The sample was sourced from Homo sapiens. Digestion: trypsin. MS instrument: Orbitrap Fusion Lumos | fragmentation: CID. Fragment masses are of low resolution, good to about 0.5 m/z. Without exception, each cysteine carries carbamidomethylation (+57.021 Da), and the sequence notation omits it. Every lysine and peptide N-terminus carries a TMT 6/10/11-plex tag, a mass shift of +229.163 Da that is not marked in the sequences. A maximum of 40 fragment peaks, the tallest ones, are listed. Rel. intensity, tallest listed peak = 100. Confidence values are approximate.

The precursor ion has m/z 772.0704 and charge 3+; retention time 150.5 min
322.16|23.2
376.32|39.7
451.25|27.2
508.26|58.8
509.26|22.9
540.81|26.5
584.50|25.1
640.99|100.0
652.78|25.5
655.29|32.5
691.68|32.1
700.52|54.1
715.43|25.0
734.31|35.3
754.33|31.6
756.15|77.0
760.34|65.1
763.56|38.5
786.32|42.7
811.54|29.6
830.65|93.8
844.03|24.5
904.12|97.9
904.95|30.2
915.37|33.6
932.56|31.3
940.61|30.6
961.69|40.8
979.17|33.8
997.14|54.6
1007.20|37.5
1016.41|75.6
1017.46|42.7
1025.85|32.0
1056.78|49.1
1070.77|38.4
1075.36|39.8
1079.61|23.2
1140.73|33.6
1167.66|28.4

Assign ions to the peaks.
b11-H2O++ = 640.99, b15++ = 904.12, b14++ = 830.65, y8+ = 1016.41, y4+ = 508.26, b17++ = 997.14, b12++ = 700.52, y6+ = 786.32, y8+ 13C = 1017.46, b18++ = 1070.77, y7+ = 915.37, y5+ = 655.29, b16++ = 932.56, b7+ = 940.61, b6+ = 811.54, b10-H2O+ = 1167.66, y3+ = 451.25, b9-H2O++ = 540.81, b10-H2O++ or b3+ = 584.50, y2+ = 322.16, y4+ 13C = 509.26

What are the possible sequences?
LLQGGIETGSITEMFGEFR
ID confidence: 0.99

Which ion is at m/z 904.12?
m/z 904.12 represents b15++, namely the first 15 residues (LLQGGIETGSITEMF), charge 2+.

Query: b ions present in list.
b6, b7, b12, b14, b15, b16, b17 and b18.

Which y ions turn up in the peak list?
y2, y3, y4, y5, y6, y7 and y8.